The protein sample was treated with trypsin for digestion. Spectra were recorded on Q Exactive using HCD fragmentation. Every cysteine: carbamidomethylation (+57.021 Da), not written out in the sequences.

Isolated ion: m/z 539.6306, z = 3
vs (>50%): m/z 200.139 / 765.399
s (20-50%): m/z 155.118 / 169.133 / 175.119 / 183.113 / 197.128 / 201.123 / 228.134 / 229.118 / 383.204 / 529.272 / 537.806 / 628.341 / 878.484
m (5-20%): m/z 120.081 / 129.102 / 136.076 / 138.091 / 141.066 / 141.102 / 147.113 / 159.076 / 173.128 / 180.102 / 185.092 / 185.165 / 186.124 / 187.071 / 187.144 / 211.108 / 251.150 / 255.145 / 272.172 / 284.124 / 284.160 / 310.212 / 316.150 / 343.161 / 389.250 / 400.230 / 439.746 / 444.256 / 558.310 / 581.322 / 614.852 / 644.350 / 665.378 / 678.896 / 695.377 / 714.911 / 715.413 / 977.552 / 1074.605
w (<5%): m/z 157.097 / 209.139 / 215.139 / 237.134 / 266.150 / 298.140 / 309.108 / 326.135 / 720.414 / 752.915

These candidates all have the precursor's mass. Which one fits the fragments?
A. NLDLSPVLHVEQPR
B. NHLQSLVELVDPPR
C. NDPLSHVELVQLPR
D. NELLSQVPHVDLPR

The answer is A. The counts of b and y ions that match are 16 for A, 2 for B, 2 for C and 2 for D.

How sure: confident, 99%
Peak annotations: 157.097 (internal-SP-CO); 169.133 (internal-PV-CO); 173.128 (internal-LS-CO); 175.119 (y1); 183.113 (internal-LS-H2O); 185.092 (internal-SP); 197.128 (internal-PV); 200.139 (a2); 201.123 (internal-LS); 209.139 (internal-HV-CO); 211.108 (b2-NH3); 228.134 (b2); 229.118 (internal-LD); 237.134 (internal-HV); 251.150 (internal-LH); 255.145 (y2-NH3); 266.150 (internal-SPV-H2O); 272.172 (y2); 284.160 (internal-SPV); 298.140 (internal-DLS-H2O); 310.212 (internal-PVL); 316.150 (internal-DLS); 326.135 (b3-NH3); 343.161 (b3); 383.204 (y6^2); 400.230 (y3); 439.746 (y7^2); 529.272 (y4); 537.806 (y9^2); 581.322 (y10^2); 628.341 (y5); 695.377 (y12^2); 765.399 (y6); 878.484 (y7); 977.552 (y8); 1074.605 (y9)